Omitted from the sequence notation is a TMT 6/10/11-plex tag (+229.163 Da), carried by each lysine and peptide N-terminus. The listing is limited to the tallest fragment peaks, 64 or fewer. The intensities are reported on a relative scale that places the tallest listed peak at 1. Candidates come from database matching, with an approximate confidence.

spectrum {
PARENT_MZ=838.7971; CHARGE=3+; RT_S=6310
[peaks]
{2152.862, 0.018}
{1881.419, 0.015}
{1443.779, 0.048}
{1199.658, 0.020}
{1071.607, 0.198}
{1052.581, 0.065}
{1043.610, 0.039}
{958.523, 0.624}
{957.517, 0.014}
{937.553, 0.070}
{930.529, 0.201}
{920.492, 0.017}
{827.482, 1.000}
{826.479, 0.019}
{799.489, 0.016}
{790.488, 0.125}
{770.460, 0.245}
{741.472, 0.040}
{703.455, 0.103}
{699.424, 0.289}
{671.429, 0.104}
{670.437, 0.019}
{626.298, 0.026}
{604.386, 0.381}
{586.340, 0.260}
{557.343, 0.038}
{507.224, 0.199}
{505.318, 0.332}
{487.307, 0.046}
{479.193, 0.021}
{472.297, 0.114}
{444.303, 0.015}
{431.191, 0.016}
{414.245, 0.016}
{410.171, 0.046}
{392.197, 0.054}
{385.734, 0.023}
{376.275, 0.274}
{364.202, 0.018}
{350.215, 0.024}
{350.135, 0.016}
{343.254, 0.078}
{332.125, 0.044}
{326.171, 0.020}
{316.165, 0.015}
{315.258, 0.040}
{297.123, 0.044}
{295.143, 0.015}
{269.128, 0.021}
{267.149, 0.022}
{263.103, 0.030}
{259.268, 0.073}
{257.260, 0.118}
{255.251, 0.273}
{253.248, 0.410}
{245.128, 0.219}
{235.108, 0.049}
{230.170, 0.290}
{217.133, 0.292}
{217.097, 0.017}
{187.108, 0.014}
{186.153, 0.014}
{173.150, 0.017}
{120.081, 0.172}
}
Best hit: IENLAGMIPFFDFSVVEK
How sure: almost certain, 99%
PTMs: only the fixed ones | Calculated mass: 2513.3646 Da | Share of listed intensity explained: 82% | Bonds covered: 16 of 17 | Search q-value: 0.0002 | Neutral mass: 2513.369 Da | Stretches of unproven order: P9-F10
Assignments:
* 120.081 = imm. F
* 187.108 = SV internal
* 217.097 = FS-H2O internal
* 217.133 = PF-CO internal
* 230.170 = tag ion
* 235.108 = FS internal
* 245.128 = PF internal
* 263.103 = FD internal
* 267.149 = FF-CO internal
* 295.143 = FF internal
* 315.258 = a1
* 332.125 = DFS-H2O internal
* 343.254 = b1
* 350.135 = DFS internal
* 376.275 = y1
* 392.197 = PFF internal
* 410.171 = FFD internal
* 444.303 = a2
* 472.297 = b2
* 487.307 = y2-H2O
* 505.318 = y2
* 507.224 = PFFD internal
* 586.340 = b3
* 604.386 = y3
* 671.429 = a4
* 699.424 = b4
* 703.455 = y4
* 770.460 = b5
* 790.488 = y5
* 799.489 = a6
* 827.482 = b6
* 930.529 = a7
* 937.553 = y6
* 958.523 = b7
* 1043.610 = a8
* 1052.581 = y7
* 1071.607 = b8
* 1199.658 = y8
* 1443.779 = y10

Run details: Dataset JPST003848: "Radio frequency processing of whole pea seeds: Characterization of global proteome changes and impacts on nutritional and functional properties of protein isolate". The sample analysed here came from Lathyrus oleraceus subsp. oleraceus. Experimental condition: material: seed protein isolate. Digestion of the proteins employed trypsin. Data were collected on Q Exactive.